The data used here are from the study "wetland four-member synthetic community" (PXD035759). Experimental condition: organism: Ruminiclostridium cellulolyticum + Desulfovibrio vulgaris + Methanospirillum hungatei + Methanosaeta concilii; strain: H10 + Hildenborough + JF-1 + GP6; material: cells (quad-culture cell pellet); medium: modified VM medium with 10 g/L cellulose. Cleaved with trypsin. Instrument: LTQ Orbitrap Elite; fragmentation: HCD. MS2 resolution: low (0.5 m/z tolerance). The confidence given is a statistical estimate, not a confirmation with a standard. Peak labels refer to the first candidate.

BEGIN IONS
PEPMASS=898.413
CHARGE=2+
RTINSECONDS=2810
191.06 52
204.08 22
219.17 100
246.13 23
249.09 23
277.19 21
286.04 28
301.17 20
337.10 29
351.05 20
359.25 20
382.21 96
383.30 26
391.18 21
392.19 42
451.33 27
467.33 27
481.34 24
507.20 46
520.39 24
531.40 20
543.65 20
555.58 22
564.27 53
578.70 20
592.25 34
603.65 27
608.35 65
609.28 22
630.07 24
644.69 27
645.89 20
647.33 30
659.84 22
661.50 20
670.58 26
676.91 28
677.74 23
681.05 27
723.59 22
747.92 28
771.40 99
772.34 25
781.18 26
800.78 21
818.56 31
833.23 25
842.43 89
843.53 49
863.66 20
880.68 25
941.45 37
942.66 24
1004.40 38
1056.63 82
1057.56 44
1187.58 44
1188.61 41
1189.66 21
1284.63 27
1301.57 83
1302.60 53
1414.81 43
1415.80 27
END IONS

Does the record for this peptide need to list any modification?
Modifications to report: none.

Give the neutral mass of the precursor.
The neutral mass is 1794.811 Da, from (m/z − 1.00728) × 2.

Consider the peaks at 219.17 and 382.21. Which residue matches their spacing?
That is a gap of 163.04, so it matches tyrosine (Y) (residue mass 163.06).

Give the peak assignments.
204.08	y2 +GK
392.19	y4 +ST
507.20	y5 +D
608.35	y6 +T
771.40	y7 +Y
842.43	y8 +A
941.45	y9 +V
1056.63	y10 +D
1187.58	y11 +M
1301.57	y12 +N
1414.81	y13 +L
219.17	b2 +AF
382.21	b3 +Y
1284.63	y12-NH3
592.25	b5-NH3
191.06	a2
467.33	a4
383.30	b3 M+1
772.34	y7 M+1
843.53	y8 M+1
1057.56	y10 M+1
1302.60	y12 M+1
1415.80	y13 M+1

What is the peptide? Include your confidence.
AFYLNMDVAYTDSTGK
Confidence: confident, 99%

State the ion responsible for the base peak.
m/z: 219.17 | Ion: b2 | Description: the first 2 residues (AF), charge 1+

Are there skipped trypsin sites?
There are none.